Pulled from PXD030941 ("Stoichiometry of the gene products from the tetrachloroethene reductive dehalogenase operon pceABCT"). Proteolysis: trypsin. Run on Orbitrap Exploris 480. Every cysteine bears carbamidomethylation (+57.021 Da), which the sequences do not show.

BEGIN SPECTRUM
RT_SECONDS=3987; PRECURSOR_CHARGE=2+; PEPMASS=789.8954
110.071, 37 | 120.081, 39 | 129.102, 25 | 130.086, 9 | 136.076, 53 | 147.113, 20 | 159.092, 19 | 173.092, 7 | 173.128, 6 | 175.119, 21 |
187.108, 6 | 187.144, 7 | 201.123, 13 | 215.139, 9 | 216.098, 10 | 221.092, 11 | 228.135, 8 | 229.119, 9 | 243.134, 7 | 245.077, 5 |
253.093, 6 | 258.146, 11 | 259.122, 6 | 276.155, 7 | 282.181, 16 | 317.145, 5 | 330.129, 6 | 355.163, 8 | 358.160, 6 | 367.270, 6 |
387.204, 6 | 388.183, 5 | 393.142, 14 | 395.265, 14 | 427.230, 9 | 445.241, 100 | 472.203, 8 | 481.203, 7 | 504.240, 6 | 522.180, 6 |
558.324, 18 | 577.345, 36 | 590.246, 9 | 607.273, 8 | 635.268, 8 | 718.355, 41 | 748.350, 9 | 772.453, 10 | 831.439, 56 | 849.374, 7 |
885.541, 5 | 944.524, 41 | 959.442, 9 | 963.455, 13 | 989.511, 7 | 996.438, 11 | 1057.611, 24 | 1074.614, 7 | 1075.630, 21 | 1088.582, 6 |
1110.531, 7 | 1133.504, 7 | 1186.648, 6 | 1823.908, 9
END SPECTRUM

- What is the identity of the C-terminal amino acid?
  K, that is, lysine.

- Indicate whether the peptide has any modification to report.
  No, there is none to report.

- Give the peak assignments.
  147.113 [y1], 445.241 [y5], 558.324 [y6], 718.355 [y7], 831.439 [y8], 944.524 [y9], 1057.611 [y10], 1186.648 [y11], 221.092 [b2], 393.142 [b4], 522.180 [b5], 635.268 [b6], 748.350 [b7], 129.102 [y1-H2O], 130.086 [y1-NH3], 187.108 [y2-NH3], 427.230 [y5-H2O], 607.273 [a6], 215.139 [int(EL-CO)], 243.134 [int(EL)], 245.077 [int(DE)], 358.160 [int(DEL)], 387.204 [int(LIC)], 136.076 [imm(Y)]

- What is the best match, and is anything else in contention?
  YGGDELLICLPGSGK, probability 99%

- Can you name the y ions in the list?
  y1, y5, y6, y7, y8, y9, y10 and y11.